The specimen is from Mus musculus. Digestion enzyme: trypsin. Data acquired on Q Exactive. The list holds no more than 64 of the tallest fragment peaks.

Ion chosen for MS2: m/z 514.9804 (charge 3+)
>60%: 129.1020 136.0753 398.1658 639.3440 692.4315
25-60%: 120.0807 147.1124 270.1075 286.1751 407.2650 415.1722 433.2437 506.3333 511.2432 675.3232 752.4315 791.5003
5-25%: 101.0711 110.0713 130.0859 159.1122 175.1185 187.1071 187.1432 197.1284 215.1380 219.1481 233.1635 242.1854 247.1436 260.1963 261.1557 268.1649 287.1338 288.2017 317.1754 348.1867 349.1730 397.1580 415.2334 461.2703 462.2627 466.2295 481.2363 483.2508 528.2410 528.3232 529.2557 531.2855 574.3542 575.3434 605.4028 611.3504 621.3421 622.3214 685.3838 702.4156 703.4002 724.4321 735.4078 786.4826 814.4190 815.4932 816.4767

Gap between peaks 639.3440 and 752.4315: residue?
A difference of 113.0875 is observed; it matches leucine or isoleucine (L/I), residue mass 113.0841.

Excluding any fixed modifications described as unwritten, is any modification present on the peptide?
No, nothing to report.

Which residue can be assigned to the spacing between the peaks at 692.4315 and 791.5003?
That is a gap of 99.0688, so it matches valine (V) (residue mass 99.0684).

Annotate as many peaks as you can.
{"147.1124": "y1 +K", "260.1963": "y2 +I", "407.2650": "y3 +F", "506.3333": "y4 +V", "605.4028": "y5 +V", "692.4315": "y6 +S", "791.5003": "y7 +V", "242.1854": "b2 +KI", "639.3440": "b6", "752.4315": "b7 +I", "129.1020": "y1-H2O", "130.0859": "y1-NH3", "247.1436": "b5-H2O(2+)", "622.3214": "b6-NH3", "735.4078": "b7-NH3", "611.3504": "a6", "724.4321": "a7", "268.1649": "int(IPG)", "270.1075": "int(PGD)", "286.1751": "int(VSV)", "398.1658": "int(PGDQ)", "433.2437": "int(SVVF)", "101.0711": "imm Q", "120.0807": "imm F"}

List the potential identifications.
KIPGDQIVSVVFIK (high, 99%)

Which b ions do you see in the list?
b2, b6 and b7.